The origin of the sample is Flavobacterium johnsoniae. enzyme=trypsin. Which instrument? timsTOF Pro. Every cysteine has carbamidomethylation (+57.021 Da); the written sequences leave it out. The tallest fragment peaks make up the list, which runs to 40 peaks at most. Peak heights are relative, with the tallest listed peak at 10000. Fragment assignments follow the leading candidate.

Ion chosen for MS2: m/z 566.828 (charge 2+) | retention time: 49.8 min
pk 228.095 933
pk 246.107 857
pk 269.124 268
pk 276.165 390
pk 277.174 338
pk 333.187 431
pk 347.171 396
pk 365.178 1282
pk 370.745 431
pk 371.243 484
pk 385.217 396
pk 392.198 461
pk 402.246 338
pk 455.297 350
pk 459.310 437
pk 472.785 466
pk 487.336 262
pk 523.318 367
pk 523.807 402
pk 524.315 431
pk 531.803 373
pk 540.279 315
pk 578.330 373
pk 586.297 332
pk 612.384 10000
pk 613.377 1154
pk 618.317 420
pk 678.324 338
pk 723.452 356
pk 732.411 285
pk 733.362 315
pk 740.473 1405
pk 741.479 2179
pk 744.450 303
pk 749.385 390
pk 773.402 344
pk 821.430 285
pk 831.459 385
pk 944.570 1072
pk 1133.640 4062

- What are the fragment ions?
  {"y3": 402.246, "y5": 612.384, "y6": 740.473, "y6++": 370.745, "y8": 944.570, "y8++": 472.785, "y9++": 523.318, "b3": 246.107, "b6": 618.317, "y3-NH3": 385.217, "y6-NH3": 723.452, "b3-H2O": 228.095}

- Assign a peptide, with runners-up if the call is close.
  1. STGFKPIVQR	0.99